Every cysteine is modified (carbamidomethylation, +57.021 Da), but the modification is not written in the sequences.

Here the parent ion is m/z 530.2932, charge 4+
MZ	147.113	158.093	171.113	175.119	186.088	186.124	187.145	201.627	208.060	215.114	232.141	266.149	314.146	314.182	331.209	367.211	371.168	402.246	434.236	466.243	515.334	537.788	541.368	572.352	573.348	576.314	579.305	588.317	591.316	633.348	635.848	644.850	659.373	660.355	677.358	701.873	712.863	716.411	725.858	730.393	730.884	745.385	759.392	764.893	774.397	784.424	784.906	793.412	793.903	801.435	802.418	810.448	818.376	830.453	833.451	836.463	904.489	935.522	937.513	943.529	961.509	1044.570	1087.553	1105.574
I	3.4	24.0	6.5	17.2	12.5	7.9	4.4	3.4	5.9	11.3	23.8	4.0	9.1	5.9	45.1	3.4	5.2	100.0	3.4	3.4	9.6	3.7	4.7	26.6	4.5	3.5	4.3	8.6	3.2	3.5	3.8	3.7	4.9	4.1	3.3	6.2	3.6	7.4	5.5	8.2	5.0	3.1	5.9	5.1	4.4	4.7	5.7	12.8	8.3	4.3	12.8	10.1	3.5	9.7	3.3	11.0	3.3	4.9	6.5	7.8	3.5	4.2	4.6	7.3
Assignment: NAQGKPELVHTLNGSGLAVGR, 0.99
Modified residues: none | Precursor error: +4.5 ppm | Matched intensity: 79% | Measured neutral mass: 2117.144 Da | Order taken from the database: N1-A2, P6-V9
Fragment matches: 402.25 = y4 | 331.21 = y3 | 572.35 = y6 | 158.09 = a2 | 232.14 = y2 | 175.12 = y1 | 793.41 = b16-18^2+ | 802.42 = b16^2+ | 186.09 = b2 | 215.11 = y2-17 | 810.45 = y16^2+ | 830.45 = y9 | 515.33 = y5 | 314.15 = b3 | 588.32 = b11^2+ | 793.90 = b16-17^2+ | 730.39 = b14^2+ | 186.12 = internal-GK | 943.53 = y10 | 716.41 = y8 | 171.11 = internal-GL | 937.51 = b9 | 701.87 = b13^2+ | 314.18 = y3-17 | 371.17 = b4 | 764.89 = b15-18^2+ | 659.37 = y7 | 801.44 = y16-18^2+ | 579.31 = b11-18^2+ | 1044.57 = y11 | 635.85 = b12-18^2+ | 537.79 = b10^2+ | 644.85 = b12^2+ | 576.31 = internal-PELVH | 201.63 = y4^2+ | 466.24 = internal-HTLN | 677.36 = internal-PELVHT | 591.32 = y12^2+

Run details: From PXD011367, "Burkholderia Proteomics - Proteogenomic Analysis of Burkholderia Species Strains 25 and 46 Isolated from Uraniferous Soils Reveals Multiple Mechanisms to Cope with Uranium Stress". The biological source of the sample is Burkholderia sp. H5.7(2011). Sample details: strain: SRS-46; genome: SAMN08567954; material: cells; treatment: untreated (no uranium); dose: 0 µM uranium; time: 1 day; medium: 4 M medium with 0.04% yeast extract. The peptides come from proteins digested with trypsin. Instrument of acquisition: Q Exactive.